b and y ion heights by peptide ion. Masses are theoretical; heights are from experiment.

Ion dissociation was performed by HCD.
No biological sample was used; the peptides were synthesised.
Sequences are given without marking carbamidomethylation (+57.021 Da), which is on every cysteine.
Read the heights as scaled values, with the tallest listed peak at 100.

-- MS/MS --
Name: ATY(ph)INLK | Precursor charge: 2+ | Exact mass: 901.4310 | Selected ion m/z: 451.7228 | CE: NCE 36
No. | MZ | Abundance | assignment
--- | --- | --- | ---
1 | 147.113 | 83 | y1
2 | 173.092 | 33 | b2
3 | 244.166 | 4 | y4²⁺
4 | 260.197 | 63 | y2
5 | 374.240 | 91 | y3
6 | 416.122 | 30 | b3
7 | 416.204 | 22 | y6²⁺
8 | 487.324 | 88 | y4
9 | 529.206 | 9 | b4
10 | 643.249 | 4 | b5
11 | 730.354 | 100 | y5
12 | 831.401 | 33 | y6

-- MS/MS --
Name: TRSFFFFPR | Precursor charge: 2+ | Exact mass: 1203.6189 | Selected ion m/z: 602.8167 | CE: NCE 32
No. | MZ | Abundance | assignment
--- | --- | --- | ---
1 | 175.119 | 37 | y1
2 | 258.156 | 20 | b2
3 | 272.172 | 35 | y2
4 | 320.166 | 1 | b5²⁺
5 | 345.188 | 7 | b3
6 | 357.192 | 2 | y5²⁺
7 | 393.700 | 1 | b6²⁺
8 | 419.240 | 19 | y3
9 | 467.235 | 2 | b7²⁺
10 | 492.257 | 4 | b4
11 | 552.293 | 18 | y8²⁺
12 | 566.309 | 33 | y4
13 | 639.325 | 19 | b5
14 | 713.377 | 32 | y5
15 | 786.393 | 43 | b6
16 | 860.445 | 27 | y6
17 | 933.462 | 62 | b7
18 | 947.477 | 100 | y7
19 | 1030.515 | 10 | b8

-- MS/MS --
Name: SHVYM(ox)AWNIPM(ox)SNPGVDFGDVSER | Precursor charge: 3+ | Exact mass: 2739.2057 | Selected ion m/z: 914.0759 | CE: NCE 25
No. | MZ | Abundance | assignment
--- | --- | --- | ---
1 | 175.119 | 1 | y1
2 | 324.167 | 1 | b3
3 | 391.194 | 5 | y3
4 | 490.262 | 4 | y4
5 | 503.216 | 6 | b8²⁺
6 | 559.758 | 8 | b9²⁺
7 | 589.278 | 41 | y11²⁺
8 | 634.265 | 3 | b5
9 | 646.299 | 5 | y12²⁺
10 | 662.310 | 9 | y6
11 | 681.802 | 1 | b11²⁺
12 | 705.302 | 8 | b6
13 | 782.340 | 6 | b13²⁺
14 | 809.379 | 9 | y7
15 | 811.859 | 100 | y15²⁺
16 | 859.377 | 3 | b15²⁺
17 | 868.401 | 6 | y16²⁺
18 | 891.382 | 9 | b7
19 | 908.911 | 3 | b16²⁺
20 | 924.406 | 26 | y8
21 | 925.423 | 5 | y17²⁺
22 | 1005.425 | 18 | b8
23 | 1018.463 | 1 | y18²⁺
24 | 1023.474 | 4 | y9
25 | 1080.496 | 7 | y10
26 | 1118.509 | 76 | b9
27 | 1177.548 | 50 | y11
28 | 1291.591 | 5 | y12
29 | 1362.597 | 1 | b11
30 | 1378.623 | 5 | y13
31 | 1563.672 | 8 | b13
32 | 1622.712 | 12 | y15

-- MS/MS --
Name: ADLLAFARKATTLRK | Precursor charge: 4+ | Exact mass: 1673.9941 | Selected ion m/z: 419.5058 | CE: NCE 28
No. | MZ | Abundance | assignment
--- | --- | --- | ---
1 | 147.113 | 2 | y1
2 | 187.071 | 12 | b2
3 | 300.155 | 3 | b3
4 | 397.916 | 6 | y10³⁺
5 | 413.239 | 1 | b4
6 | 421.595 | 28 | y11³⁺
7 | 459.289 | 29 | y12³⁺
8 | 487.317 | 1 | y8²⁺
9 | 496.984 | 19 | y13³⁺
10 | 517.346 | 2 | y4
11 | 522.835 | 11 | y9²⁺
12 | 535.326 | 15 | y14³⁺
13 | 596.370 | 39 | y10²⁺
14 | 618.393 | 3 | y5
15 | 631.888 | 100 | y11²⁺
16 | 688.430 | 39 | y12²⁺
17 | 689.430 | 9 | y6

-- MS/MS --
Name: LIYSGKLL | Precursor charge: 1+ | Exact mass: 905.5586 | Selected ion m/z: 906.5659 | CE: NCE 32
No. | MZ | Abundance | assignment
--- | --- | --- | ---
1 | 227.175 | 63 | b2
2 | 245.186 | 5 | y2
3 | 373.281 | 27 | y3
4 | 390.239 | 21 | b3
5 | 430.302 | 19 | y4
6 | 477.271 | 20 | b4
7 | 517.334 | 23 | y5
8 | 534.292 | 8 | b5
9 | 662.387 | 44 | b6
10 | 680.398 | 29 | y6
11 | 775.471 | 100 | b7
12 | 793.482 | 6 | y7

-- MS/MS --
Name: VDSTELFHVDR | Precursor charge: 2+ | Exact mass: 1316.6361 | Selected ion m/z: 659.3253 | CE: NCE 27
No. | MZ | Abundance | assignment
--- | --- | --- | ---
1 | 175.119 | 20 | y1
2 | 215.103 | 32 | b2
3 | 290.146 | 17 | y2
4 | 302.135 | 10 | b3
5 | 337.174 | 1 | y5²⁺
6 | 389.214 | 22 | y3
7 | 393.716 | 5 | y6²⁺
8 | 458.238 | 8 | y7²⁺
9 | 508.762 | 19 | y8²⁺
10 | 526.273 | 57 | y4
11 | 532.225 | 9 | b5
12 | 552.278 | 100 | y9²⁺
13 | 609.791 | 54 | y10²⁺
14 | 645.309 | 8 | b6
15 | 673.342 | 80 | y5
16 | 786.426 | 46 | y6
17 | 792.377 | 3 | b7
18 | 915.468 | 33 | y7
19 | 929.436 | 9 | b8
20 | 1016.516 | 17 | y8
21 | 1028.505 | 5 | b9
22 | 1103.548 | 28 | y9
23 | 1143.532 | 7 | b10
24 | 1218.575 | 15 | y10

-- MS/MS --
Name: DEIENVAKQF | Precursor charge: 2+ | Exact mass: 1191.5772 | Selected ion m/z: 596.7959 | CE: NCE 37
No. | MZ | Abundance | assignment
--- | --- | --- | ---
1 | 166.086 | 23 | y1
2 | 245.077 | 100 | b2
3 | 294.145 | 17 | y2
4 | 358.161 | 13 | b3
5 | 422.240 | 19 | y3
6 | 487.203 | 6 | b4
7 | 493.277 | 12 | y4
8 | 592.345 | 3 | y5
9 | 601.246 | 3 | b5
10 | 700.315 | 8 | b6
11 | 706.388 | 6 | y6
12 | 835.431 | 5 | y7
13 | 948.515 | 1 | y8
14 | 1027.505 | 3 | b9